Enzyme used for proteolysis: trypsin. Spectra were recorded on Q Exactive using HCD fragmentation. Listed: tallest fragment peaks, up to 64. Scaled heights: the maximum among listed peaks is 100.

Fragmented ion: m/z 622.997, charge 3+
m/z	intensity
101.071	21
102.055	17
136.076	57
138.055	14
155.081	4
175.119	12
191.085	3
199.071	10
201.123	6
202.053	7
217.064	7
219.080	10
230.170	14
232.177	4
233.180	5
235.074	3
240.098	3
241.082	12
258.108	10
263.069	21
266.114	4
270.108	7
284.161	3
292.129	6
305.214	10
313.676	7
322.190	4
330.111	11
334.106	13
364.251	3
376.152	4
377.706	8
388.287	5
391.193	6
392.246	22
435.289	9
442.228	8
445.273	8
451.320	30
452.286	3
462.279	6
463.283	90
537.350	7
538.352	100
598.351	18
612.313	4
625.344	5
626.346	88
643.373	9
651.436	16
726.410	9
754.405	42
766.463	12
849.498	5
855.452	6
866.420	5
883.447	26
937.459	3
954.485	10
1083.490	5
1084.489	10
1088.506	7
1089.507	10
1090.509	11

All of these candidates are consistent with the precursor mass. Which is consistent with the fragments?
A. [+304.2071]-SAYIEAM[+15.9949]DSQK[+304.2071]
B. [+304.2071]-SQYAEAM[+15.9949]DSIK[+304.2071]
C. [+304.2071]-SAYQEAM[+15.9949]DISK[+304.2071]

Option C: [+304.2071]-SAYQEAM[+15.9949]DISK[+304.2071]. The b and y ion matches total 4 for A, 7 for B and 10 for C.

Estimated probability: 0.99
Peak assignments: 101.071 -> imm. Q; 102.055 -> imm. E; 136.076 -> imm. Y; 191.085 -> int(AM[+15.9949]-28); 201.123 -> int(IS); 219.080 -> int(AM[+15.9949]); 235.074 -> int(M[+15.9949]D-28); 240.098 -> int(QE-18); 258.108 -> int(QE); 263.069 -> int(M[+15.9949]D); 292.129 -> int(YQ); 305.214 -> intact tag; 334.106 -> int(AM[+15.9949]D); 364.251 -> a1; 376.152 -> int(M[+15.9949]DI); 392.246 -> b1; 435.289 -> a2; 445.273 -> b2-18; 451.320 -> y1; 463.283 -> b2; 538.352 -> y2; 598.351 -> a3; 612.313 -> y8-18^2; 626.346 -> b3; 651.436 -> y3; 726.410 -> a4; 754.405 -> b4; 766.463 -> y4; 849.498 -> y5-64; 855.452 -> a5; 866.420 -> b5-17; 883.447 -> b5; 937.459 -> b6-17; 954.485 -> b6; 1084.489 -> b7-17